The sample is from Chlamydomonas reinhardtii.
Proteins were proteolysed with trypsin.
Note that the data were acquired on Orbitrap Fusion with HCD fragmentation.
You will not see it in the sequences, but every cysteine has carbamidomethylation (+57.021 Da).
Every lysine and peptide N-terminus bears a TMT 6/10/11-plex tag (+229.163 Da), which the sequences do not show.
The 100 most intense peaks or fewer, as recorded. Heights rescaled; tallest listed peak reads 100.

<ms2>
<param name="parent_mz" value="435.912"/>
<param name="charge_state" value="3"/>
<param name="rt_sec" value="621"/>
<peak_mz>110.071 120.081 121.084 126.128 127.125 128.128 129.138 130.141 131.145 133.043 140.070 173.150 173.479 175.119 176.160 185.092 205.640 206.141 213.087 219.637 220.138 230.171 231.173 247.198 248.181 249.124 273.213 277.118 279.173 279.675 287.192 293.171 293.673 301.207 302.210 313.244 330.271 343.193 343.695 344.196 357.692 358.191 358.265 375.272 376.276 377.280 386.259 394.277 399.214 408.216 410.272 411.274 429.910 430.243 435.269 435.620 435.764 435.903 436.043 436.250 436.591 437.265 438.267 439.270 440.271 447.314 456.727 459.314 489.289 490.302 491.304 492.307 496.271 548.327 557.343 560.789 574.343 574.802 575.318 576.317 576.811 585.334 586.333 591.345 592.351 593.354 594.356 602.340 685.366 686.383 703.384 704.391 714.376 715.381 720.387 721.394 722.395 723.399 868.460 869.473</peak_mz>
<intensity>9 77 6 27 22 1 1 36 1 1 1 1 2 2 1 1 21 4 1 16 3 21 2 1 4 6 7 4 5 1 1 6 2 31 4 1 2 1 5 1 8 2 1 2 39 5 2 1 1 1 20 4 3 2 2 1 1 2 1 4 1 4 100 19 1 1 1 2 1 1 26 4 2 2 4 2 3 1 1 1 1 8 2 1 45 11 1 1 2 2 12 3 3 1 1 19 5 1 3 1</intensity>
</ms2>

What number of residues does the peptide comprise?
Its length is 7 residues.

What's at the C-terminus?
Lysine (K)

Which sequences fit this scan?
1. AHFETDK [very high, 99%]

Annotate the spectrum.
H immonium 110.071; F immonium 120.081; F immonium isotope 121.084; tag reporter 126.128; tag reporter 127.125; tag reporter 128.128; tag reporter 129.138; tag reporter 130.141; tag reporter 131.145; b2++ 219.637; b2++ isotope 220.138; whole tag 230.171; whole tag isotope 231.173; internal FE-CO 249.124; a1 273.213; internal FE 277.118; b3++ 293.171; b3++ isotope 293.673; b1 301.207; b1 isotope 302.210; b4++ 357.692; b4++ isotope 358.191; y1-H2O 358.265; y1 376.276; y1 isotope 377.280; b5-H2O++ 399.214; b5++ 408.216; a2 410.272; a2 isotope 411.274; precursor-H2O+++ 429.910; precursor-H2O+++ isotope 430.243; b2 438.267; b2 isotope 439.270; b2 2nd isotope 440.271; b6-H2O++ 456.727; y2 491.304; y2 isotope 492.307; a3 557.343; y3-H2O 574.343; b3 585.334; b3 isotope 586.333; y3 592.351; y3 isotope 593.354; y3 2nd isotope 594.356; a4 686.383; y4-H2O 703.384; y4-H2O isotope 704.391; b4 714.376; b4 isotope 715.381; y4 721.394; y4 isotope 722.395; y4 2nd isotope 723.399; y5 868.460

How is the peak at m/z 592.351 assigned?
m/z 592.351 is y3: the last 3 residues (TDK), charge 1+.